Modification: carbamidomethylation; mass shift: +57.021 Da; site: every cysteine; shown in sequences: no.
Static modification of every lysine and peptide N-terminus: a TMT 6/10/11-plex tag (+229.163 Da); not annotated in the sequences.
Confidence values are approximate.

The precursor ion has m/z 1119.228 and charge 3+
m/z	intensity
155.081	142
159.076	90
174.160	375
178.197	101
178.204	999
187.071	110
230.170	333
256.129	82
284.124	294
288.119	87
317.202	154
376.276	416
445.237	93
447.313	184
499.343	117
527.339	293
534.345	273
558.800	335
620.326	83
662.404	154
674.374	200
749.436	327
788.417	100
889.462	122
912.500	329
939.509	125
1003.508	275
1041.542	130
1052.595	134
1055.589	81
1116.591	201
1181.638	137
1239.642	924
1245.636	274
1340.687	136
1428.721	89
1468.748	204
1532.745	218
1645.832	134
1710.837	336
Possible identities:
#1 SPIM[Oxidation]NTNLETGELPGESTPTEYSQSAK, probability 99%
Mods: oxidation on M4
Elemental formula: C137[13C]8H233N33[15N]2O53S
Theoretical neutral mass: 3354.6543 Da
Cleavages seen: 19 of 26
Residues the ladder does not order: P2-I3, T10-E12, P14-S17, P19-T20
Fragment matches: 155.081 internal PG | 159.076 internal TG | 187.071 internal GE | 230.170 tag ion | 284.124 internal PGE | 288.119 internal ETG | 317.202 b1 | 376.276 y1 | 447.313 y2 | 499.343 a3 | 527.339 b3 | 534.345 y3 | 620.326 y9²⁺ | 662.404 y4 | 674.374 b4 | 749.436 y5 | 788.417 b5 | 889.462 b6 | 912.500 y6 | 939.509 b7-CH4SO | 1003.508 b7 | 1041.542 y7 | 1052.595 b8-CH4SO | 1116.591 b8 | 1181.638 b9-CH4SO | 1239.642 y9 | 1245.636 b9 | 1340.687 y10 | 1468.748 b12-CH4SO | 1532.745 b12 | 1645.832 b13 | 1710.837 y14

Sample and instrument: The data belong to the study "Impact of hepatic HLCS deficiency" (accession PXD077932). Sample organism: Mus musculus. Sample details: run type: fraction series; material: liver; genotype: Hlcs floxed; time: 24 h fasted; tmt mix: eGFP-injected control and iCre-injected Hlcs liver knockout; fraction: 16. Proteolysis was carried out with trypsin. Measured on Orbitrap Fusion Lumos (HCD).